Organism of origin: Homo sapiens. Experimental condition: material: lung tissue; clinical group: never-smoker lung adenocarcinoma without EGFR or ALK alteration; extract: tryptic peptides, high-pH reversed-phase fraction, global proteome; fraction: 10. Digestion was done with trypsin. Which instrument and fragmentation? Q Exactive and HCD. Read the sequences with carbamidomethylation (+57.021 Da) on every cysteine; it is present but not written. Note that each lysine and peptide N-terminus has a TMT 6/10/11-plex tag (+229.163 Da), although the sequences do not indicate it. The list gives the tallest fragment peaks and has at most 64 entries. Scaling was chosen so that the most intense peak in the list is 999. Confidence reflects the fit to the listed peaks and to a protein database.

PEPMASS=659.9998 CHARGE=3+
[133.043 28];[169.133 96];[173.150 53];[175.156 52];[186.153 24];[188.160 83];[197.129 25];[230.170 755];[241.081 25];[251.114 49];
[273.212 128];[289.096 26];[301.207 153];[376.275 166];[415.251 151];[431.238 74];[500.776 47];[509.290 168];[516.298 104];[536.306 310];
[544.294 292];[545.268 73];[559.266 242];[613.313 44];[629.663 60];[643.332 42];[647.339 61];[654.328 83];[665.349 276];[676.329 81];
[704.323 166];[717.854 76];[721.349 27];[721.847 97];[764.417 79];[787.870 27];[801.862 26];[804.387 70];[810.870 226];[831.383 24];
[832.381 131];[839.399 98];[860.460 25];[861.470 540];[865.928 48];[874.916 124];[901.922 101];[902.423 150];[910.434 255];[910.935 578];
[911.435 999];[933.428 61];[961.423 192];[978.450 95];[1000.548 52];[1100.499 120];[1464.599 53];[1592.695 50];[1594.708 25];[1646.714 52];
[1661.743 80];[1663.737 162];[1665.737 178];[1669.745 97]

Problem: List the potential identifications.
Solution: ANECQERPVECK (99%)

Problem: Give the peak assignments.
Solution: whole tag at 230.170, y5 at 861.470, y2 at 536.306, b3 at 544.294, y3 at 665.349, b7²⁺ at 559.266, b6 at 961.423, y6²⁺ at 509.290, b4 at 704.323, y1 at 376.275, b1 at 301.207, b2 at 415.251, b5 at 832.381, a1 at 273.212, b7-NH3 at 1100.499, a3 at 516.298, y11²⁺ at 839.399, b10²⁺ at 721.847, int(PV-CO) at 169.133, p-NH3³⁺ at 654.328, a4 at 676.329, y4 at 764.417, y9²⁺ at 717.854, y5²⁺ at 431.238, a5 at 804.387, y3-H2O at 647.339, a6 at 933.428, y6-NH3 at 1000.548, y6-NH3²⁺ at 500.776, imm(C(cam)) at 133.043, b11²⁺ at 801.862, int(CQ) at 289.096, int(PV) at 197.129

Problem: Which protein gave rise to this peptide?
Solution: XIAP-associated factor 1 (XAF1, Q6GPH4), residues 76 to 87.

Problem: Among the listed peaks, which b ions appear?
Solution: b1, b2, b3, b4, b5, b6, b7, b10 and b11.